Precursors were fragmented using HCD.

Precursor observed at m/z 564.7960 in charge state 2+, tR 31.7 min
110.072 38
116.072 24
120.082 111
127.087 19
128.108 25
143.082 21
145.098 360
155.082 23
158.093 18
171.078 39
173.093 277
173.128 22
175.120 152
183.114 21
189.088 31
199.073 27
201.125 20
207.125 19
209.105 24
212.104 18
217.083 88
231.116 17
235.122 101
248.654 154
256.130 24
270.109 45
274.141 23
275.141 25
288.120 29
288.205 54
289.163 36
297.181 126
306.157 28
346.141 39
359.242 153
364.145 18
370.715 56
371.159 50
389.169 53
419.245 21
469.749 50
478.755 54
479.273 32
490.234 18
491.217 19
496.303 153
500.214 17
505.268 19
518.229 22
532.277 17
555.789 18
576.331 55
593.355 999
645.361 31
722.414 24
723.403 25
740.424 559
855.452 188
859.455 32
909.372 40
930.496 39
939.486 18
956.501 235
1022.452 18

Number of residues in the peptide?
Residue count: 10.

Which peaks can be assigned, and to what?
110.07 is imm(H) | 120.08 is imm(F) | 145.10 is a2 | 155.08 is b2-H2O | 158.09 is y1-NH3 | 173.09 is b2 | 175.12 is y1 | 189.09 is int TD-CO | 199.07 is int TD-H2O | 207.13 is int PH-CO | 209.11 is int HA | 217.08 is int TD | 235.12 is int PH | 256.13 is b3-H2O | 270.11 is int ATD-H2O | 274.14 is b3 | 288.12 is int ATD | 288.21 is y2 | 297.18 is y5²⁺ | 306.16 is int PHA | 359.24 is y3 | 370.72 is y6²⁺ | 371.16 is b4-H2O | 389.17 is b4 | 419.25 is int PHAI | 469.75 is y8-H2O²⁺ | 478.76 is y8²⁺ | 479.27 is y4-NH3 | 496.30 is y4 | 505.27 is y9-H2O²⁺ | 518.23 is b5-H2O | 555.79 is precursor-H2O²⁺ | 576.33 is y5-NH3 | 593.36 is y5 | 723.40 is y6-NH3 | 740.42 is y6 | 855.45 is y7 | 956.50 is y8

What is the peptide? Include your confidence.
TATDFPHAIR
How sure: high

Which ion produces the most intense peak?
At m/z 593.355 the ion is y5, which denotes the last 5 residues (PHAIR), charge 1+.

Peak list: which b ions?
b2, b3 and b4.